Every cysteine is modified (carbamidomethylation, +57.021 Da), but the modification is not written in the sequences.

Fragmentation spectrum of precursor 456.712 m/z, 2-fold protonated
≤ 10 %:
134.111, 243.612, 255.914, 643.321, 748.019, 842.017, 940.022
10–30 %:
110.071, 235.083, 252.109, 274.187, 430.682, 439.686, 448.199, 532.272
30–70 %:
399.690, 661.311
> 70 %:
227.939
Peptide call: NHEEEVR
P(correct): 99%
Modified residues: none
Theoretical neutral mass: 911.4097 Da
Bond coverage: 4 of 6
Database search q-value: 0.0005
Protein's organism: Heterocephalus glaber
Measured neutral mass: 911.409 Da
Residues the ladder does not order: V6-R7
Annotated peaks: y2 +VR 274.187, y4 +EE 532.272, y5 +E 661.311, y6^2+ +H 399.690, b2 +NH 252.109, b2-17 235.083, parent-17^2+ 448.199, imm(H) 110.071

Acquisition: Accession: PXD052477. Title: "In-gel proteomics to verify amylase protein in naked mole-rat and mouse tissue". The study covers Mus musculus and Heterocephalus glaber. Conditions of this sample: extract: in-gel tryptic digest. Cleaved with trypsin. MS2 spectra: HCD, acquired on Orbitrap Exploris 480.